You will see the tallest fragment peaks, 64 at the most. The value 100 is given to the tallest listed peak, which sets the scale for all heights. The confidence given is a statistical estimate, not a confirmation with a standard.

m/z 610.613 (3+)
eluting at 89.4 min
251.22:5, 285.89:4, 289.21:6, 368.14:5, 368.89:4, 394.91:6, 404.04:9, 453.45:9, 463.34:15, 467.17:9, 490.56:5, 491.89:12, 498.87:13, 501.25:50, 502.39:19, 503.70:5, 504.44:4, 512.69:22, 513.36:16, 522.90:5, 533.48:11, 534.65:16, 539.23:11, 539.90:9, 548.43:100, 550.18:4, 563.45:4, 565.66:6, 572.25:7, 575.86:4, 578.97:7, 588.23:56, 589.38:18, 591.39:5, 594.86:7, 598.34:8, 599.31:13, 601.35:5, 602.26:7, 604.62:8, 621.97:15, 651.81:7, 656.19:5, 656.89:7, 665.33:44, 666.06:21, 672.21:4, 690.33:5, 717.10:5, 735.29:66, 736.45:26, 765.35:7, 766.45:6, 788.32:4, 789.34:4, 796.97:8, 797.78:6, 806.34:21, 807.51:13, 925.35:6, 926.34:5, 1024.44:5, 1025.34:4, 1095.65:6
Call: DHQGDVLC[Carbamidomethyl]VAFSPDNR
P(correct): 99%
Formula: C76H116N24O27S
Theoretical neutral mass: 1828.8162 Da
Fragment annotation:
m/z 251.22: y(4)++
m/z 289.21: y(2)
m/z 368.14: y(6)++
m/z 404.04: y(3) or y(7)++
m/z 453.45: y(8)++
m/z 463.34: b(8)++
m/z 501.25: y(4)
m/z 502.39: y(4) M+1
m/z 512.69: b(9)++
m/z 533.48: y(9)++
m/z 539.23: b(10)-H2O++
m/z 548.43: b(10)++
m/z 588.23: y(5)
m/z 589.38: y(5) M+1
m/z 604.62: precursor-H2O+++
m/z 621.97: b(11)++
m/z 665.33: b(12)++
m/z 735.29: y(6)
m/z 736.45: y(6) M+1
m/z 765.35: b(7)
m/z 788.32: y(7)-H2O
m/z 806.34: y(7)
m/z 807.51: y(7) M+1
m/z 925.35: b(8)
m/z 1024.44: b(9)

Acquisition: The sample material stems from Paratrimastix pyriformis. Sample details: material: cells; tmt channels: differential centrifugation subcellular fractions (LOPIT). Digest: trypsin. For these measurements the instrument was Orbitrap Fusion and fragmentation was done by CID. Fragments were measured at unit resolution, so match them within 0.5 m/z.